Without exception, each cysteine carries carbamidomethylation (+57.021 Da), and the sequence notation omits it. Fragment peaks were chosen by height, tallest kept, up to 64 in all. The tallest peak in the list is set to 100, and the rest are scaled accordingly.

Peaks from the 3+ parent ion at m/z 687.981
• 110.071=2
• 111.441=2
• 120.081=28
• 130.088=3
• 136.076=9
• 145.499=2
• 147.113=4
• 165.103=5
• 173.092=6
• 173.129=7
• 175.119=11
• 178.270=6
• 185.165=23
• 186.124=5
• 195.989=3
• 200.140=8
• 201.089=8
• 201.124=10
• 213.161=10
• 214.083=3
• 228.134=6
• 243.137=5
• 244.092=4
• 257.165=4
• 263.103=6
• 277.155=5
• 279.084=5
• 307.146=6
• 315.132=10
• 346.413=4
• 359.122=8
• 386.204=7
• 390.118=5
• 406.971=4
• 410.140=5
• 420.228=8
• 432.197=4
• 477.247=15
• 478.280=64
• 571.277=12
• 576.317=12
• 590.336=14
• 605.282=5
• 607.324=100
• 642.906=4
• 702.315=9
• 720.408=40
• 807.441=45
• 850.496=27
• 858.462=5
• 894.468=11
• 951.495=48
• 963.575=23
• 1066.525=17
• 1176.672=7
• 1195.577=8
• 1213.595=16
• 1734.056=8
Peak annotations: 175.119 (y1), 478.280 (y4), 607.324 (y5), 720.408 (y6), 807.441 (y7), 894.468 (y8), 951.495 (y9), 1066.525 (y10), 1213.595 (y11), 213.161 (b2), 571.277 (b5), 702.315 (b6), 257.165 (y2-NH3), 1195.577 (y11-H2O), 185.165 (a2), 173.129 (SI-CO internal), 201.124 (SI internal), 243.137 (IE internal), 244.092 (NE internal), 263.103 (FD internal), 279.084 (MM(ox) internal), 359.122 (DNE internal), 410.140 (M(ox)FD internal), 120.081 (imm. F)
Peptide matches:
  VLDNEMM(ox)FDGSSIEGFVR (95%)
  VLDNEM(ox)MFDGSSIEGFVR (5%)
Modifications: oxidation on M7
Calculated monoisotopic mass: 2060.9183 Da
Bonds covered: 12 of 17
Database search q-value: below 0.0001

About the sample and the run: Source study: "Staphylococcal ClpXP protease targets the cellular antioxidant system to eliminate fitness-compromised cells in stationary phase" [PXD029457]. The sample originates from Staphylococcus aureus. Proteins were cut into peptides with trypsin. The peptides were measured on Orbitrap Fusion Lumos.